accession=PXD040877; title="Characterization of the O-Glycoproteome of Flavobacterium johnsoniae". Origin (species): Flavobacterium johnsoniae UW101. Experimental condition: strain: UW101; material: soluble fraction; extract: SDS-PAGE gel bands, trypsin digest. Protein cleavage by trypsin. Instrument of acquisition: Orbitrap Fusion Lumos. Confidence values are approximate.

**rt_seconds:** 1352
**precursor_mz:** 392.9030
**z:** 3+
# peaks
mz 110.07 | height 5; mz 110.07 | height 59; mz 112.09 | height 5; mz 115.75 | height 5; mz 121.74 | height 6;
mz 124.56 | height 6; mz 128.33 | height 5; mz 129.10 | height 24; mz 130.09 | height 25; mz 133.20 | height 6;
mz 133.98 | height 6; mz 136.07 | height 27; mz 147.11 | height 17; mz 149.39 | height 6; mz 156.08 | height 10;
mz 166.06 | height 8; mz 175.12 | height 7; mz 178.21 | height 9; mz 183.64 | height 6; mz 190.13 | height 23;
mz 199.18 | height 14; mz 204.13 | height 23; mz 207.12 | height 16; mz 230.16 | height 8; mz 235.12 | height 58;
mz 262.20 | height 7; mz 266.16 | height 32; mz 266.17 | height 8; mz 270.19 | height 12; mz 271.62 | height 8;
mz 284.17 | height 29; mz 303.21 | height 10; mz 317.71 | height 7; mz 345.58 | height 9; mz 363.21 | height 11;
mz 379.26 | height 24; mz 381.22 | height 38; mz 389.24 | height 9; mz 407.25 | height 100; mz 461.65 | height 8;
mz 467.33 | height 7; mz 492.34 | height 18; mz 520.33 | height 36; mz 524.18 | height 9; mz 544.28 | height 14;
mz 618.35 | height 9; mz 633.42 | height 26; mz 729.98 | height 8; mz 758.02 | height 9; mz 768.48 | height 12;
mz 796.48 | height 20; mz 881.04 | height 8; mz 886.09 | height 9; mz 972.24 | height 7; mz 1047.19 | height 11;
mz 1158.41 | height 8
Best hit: RLHLIYPHK 99%
Mods: none; Formula: C56H89N17O11; Calculated mass: 1175.6927 Da; Precursor mass error: -4.7 ppm; Cleavages seen: 7 of 8; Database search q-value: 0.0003; Protein's organism: Flavobacterium johnsoniae; Order taken from the database: R1-L2
Peak labels: 147.11 is y1, 284.17 is y2, 381.22 is y3, 544.28 is y4, 270.19 is b2, 407.25 is b3, 204.13 is b3++, 520.33 is b4, 633.42 is b5, 796.48 is b6, 129.10 is y1-H2O, 130.09 is y1-NH3, 266.16 is y2-H2O, 363.21 is y3-H2O, 389.24 is b3-H2O, 379.26 is a3, 492.34 is a4, 768.48 is a6, 207.12 is int(PH-CO), 235.12 is int(PH), 110.07 is imm. H, 112.09 is imm. R-NH3, 136.07 is imm. Y